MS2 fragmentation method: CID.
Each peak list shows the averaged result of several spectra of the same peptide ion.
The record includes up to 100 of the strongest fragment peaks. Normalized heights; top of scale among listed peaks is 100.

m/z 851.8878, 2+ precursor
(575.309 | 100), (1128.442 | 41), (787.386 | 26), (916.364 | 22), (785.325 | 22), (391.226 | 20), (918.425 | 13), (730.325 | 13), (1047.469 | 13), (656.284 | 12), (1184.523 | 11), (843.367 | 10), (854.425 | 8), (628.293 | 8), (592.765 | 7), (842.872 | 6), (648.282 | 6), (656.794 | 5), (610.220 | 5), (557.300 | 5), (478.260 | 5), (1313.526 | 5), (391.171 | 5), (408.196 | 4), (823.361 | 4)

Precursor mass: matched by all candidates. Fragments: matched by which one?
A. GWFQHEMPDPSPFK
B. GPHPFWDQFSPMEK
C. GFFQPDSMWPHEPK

A, which is GWFQHEMPDPSPFK.

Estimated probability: 0.99
Fragment matches:
391.171 b3
391.226 y3
478.260 y4
557.300 y5-H2O
575.309 y5
592.765 y10(2+)
628.293 a5
648.282 y11-NH3(2+)
656.284 b5
656.794 y11(2+)
730.325 y12(2+)
785.325 b6
787.386 y7
823.361 y13(2+)
842.872 prec-H2O(2+)
843.367 prec-NH3(2+)
916.364 b7
918.425 y8
1047.469 y9
1128.442 b9
1184.523 y10